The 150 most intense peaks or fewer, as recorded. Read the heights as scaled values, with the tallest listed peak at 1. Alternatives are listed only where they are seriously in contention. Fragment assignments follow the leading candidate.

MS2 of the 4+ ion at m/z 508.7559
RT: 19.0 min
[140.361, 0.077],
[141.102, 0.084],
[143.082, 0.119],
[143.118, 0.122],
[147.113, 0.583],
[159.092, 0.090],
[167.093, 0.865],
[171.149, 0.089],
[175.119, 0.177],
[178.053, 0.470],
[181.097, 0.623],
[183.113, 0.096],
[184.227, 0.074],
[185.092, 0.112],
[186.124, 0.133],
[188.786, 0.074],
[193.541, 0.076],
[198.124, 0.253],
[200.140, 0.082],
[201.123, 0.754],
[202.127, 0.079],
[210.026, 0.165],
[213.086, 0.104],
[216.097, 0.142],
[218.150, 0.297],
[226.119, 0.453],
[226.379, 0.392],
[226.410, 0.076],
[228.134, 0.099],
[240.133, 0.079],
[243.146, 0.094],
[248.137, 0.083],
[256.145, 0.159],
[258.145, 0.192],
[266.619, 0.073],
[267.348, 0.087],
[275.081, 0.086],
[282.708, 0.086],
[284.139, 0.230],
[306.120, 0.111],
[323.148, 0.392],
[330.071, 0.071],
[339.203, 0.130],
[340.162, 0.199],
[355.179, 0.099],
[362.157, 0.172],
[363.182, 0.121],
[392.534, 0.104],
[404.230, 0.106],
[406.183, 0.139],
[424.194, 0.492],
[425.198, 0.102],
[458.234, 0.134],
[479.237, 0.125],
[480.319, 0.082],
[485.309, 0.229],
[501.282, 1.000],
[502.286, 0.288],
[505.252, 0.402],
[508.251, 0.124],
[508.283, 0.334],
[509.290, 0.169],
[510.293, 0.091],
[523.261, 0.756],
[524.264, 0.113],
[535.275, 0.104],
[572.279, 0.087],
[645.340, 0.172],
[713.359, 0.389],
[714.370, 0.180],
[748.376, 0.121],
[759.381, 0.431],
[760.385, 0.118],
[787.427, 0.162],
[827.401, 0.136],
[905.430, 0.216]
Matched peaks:
* 147.113 = y1+ +K
* 218.150 = y2+ +A
* 404.230 = y3+ +W
* 501.282 = y4+ +P
* 713.359 = y6+ +PD
* 827.401 = y7+ +N
* 535.275 = y10++ +GGK
* 323.148 = b2+ +[Carbamidomethyl]-HQ
* 424.194 = b3+ +T
* 523.261 = b4+ +V
* 748.376 = b6+ +PQ
* 200.140 = y2-H2O+
* 201.123 = y2-NH3+
* 306.120 = b2-NH3+
* 406.183 = b3-H2O+
* 505.252 = b4-H2O+
* 167.093 = a1+
* 185.092 = int(PD-CO)
* 186.124 = int(GK)
* 198.124 = int(PQ-CO)
* 213.086 = int(PD)
* 216.097 = int(NT)
* 226.119 = int(PQ)
* 243.146 = int(KN)
* 256.145 = int(PW-CO)
* 284.139 = int(PW)
* 340.162 = int(PQN)
* 355.179 = int(PWA)
* 159.092 = imm(W)
* 202.127 = y2-NH3+ isotope
* 425.198 = b3+ isotope
* 502.286 = y4+ isotope
* 524.264 = b4+ isotope
Best candidate: [Carbamidomethyl]-HQTVPQNTGGKNPDPWAK (65%); else H[Carbamidomethyl]QTVPQNTGGKNPDPWAK (10%)
The peaks do not settle the modification site.

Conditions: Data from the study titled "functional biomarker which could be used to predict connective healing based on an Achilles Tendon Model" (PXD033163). Sample origin: Homo sapiens. Sample details: material: Achilles tendon biopsy; clinical group: acute Achilles tendon rupture; method: C18 nanoLC, Q Exactive HF, data-dependent HCD. The peptides result from digestion with trypsin. Peptide fragmentation: HCD.